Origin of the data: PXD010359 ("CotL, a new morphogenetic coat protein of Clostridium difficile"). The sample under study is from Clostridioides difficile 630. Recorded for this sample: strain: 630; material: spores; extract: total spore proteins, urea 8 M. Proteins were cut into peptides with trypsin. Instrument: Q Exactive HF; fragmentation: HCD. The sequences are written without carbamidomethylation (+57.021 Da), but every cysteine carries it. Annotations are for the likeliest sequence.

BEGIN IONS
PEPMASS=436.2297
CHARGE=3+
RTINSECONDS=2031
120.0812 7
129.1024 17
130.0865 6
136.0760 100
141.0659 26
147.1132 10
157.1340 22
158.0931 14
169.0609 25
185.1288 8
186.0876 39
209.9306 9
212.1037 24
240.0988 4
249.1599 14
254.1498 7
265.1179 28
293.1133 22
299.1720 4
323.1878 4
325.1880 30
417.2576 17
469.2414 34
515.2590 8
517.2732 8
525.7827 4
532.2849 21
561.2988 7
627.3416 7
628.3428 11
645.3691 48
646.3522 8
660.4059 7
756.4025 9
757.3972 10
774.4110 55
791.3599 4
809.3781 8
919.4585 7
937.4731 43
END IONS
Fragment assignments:
129.1024,y1-H2O
130.0865,y1-NH3
136.0760,Imm-Y
147.1132,y1
157.1340,internal-AL-CO
158.0931,a2
169.0609,b2-NH3
185.1288,internal-AL
186.0876,b2
240.0988,b3-NH3
265.1179,internal-YE-CO
293.1133,internal-YE
299.1720,internal-NAL
323.1878,y5 2+
417.2576,y3
469.2414,y7 2+
515.2590,b5-H2O
517.2732,y8-NH3 2+
525.7827,y8 2+
532.2849,y4
561.2988,y9 2+
628.3428,y5-NH3
645.3691,y5
756.4025,y6-H2O
774.4110,y6
919.4585,y7-H2O
937.4731,y7
Sequence: ANALYEIDRNK
Assignment confidence: very strong, 99%
Modifications: none; Bond coverage: 8 of 10; Measured neutral mass: 1305.667 Da